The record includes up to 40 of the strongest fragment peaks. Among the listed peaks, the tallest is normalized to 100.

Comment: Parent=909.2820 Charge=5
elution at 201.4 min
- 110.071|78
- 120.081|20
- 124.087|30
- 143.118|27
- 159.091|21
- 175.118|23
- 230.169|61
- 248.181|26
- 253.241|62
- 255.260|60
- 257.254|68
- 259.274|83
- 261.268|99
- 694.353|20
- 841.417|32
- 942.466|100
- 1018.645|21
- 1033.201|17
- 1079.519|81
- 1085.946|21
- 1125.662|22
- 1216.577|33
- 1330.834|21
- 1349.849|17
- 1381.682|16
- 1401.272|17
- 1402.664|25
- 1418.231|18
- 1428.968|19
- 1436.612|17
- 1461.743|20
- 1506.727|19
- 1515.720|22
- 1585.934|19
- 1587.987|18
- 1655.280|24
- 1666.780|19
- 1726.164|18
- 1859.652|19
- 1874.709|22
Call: GILTLK(tmt)YPIEHGIVTNWDDMQK(tmt)IWHHTYYNELR (0.60); alternatively something else (0.40)
Fragment assignments:
110.071	imm. H
143.118	a2+
159.091	imm. W
175.118	y1+
230.169	whole tag
694.353	y5+
1018.645	b7+
1515.720	y22-H2O++

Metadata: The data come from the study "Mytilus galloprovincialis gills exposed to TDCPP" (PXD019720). The sample analysed here came from Mytilus galloprovincialis. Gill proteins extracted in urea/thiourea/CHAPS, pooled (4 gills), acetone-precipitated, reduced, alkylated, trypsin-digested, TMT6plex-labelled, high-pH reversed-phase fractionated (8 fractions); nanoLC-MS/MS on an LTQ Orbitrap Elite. Conditions of this sample: run type: fraction series; material: gills; mixed conditions: control, solvent control (acetone) and TDCPP 10 µg/L at 7 and 28 days; extract: high pH reversed-phase peptide fraction; fraction: fraction 8. The peptides come from proteins digested with trypsin. The mass spectrometer was LTQ Orbitrap Elite.